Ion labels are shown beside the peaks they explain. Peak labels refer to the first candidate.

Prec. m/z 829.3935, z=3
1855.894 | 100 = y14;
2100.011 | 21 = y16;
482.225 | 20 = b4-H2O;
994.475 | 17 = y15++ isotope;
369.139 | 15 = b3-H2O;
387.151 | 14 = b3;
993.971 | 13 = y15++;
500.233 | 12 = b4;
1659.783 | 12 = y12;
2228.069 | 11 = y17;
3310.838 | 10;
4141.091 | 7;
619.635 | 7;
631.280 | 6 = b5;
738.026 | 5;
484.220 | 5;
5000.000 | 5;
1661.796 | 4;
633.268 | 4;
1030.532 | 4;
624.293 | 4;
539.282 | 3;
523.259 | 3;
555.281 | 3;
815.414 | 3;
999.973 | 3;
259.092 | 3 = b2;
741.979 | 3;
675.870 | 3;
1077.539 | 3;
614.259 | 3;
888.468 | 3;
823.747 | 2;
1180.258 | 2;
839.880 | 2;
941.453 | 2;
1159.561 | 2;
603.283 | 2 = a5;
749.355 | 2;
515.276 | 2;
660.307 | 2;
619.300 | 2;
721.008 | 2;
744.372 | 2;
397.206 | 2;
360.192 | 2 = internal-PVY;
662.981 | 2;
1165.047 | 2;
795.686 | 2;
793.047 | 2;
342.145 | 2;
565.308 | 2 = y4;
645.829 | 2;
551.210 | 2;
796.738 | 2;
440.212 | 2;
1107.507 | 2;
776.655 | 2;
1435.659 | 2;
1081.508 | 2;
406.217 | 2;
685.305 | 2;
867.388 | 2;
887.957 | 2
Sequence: EEQLMPVYYHVQC(+57.02)MINYLR 0.90
PTMs: carbamidomethylation on C13
Share of listed intensity explained: 64%
Cleavages seen: 6 of 18

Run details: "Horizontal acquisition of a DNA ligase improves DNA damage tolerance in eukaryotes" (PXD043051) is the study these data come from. Derived from Adineta vaga. Conditions of this sample: material: whole animal soluble protein extract. The protease used was trypsin. Instrument = timsTOF Pro.